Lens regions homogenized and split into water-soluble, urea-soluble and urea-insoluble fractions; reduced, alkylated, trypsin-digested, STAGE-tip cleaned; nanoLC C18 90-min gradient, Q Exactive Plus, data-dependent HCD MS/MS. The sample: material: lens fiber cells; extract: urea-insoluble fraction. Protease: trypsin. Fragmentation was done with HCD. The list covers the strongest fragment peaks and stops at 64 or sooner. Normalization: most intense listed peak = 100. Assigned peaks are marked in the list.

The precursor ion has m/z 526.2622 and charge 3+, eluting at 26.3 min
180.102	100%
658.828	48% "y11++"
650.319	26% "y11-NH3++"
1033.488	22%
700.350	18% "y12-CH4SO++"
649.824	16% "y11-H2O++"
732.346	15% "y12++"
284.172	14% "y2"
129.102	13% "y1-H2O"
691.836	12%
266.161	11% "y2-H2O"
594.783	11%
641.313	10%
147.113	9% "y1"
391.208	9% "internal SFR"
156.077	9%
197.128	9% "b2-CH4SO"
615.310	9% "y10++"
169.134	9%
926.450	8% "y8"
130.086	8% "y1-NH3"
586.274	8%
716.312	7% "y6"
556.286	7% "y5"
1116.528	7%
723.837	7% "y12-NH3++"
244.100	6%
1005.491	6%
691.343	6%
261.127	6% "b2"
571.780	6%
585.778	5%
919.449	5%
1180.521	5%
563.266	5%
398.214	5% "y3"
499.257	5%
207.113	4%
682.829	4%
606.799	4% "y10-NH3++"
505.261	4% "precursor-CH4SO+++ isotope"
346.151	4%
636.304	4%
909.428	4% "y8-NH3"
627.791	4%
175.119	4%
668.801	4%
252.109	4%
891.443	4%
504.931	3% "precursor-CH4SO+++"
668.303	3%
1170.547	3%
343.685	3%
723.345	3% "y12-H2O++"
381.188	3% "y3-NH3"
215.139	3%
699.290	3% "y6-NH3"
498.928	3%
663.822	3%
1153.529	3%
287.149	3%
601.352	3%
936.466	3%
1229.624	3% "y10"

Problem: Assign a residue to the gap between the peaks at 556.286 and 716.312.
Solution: They sit 160.026 apart, and that matches cysteine (C) with carbamidomethylation (residue mass 160.031).

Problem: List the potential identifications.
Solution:
1) LM(ox)SFRPIC(cam)SANHK | 99%

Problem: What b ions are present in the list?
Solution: b2.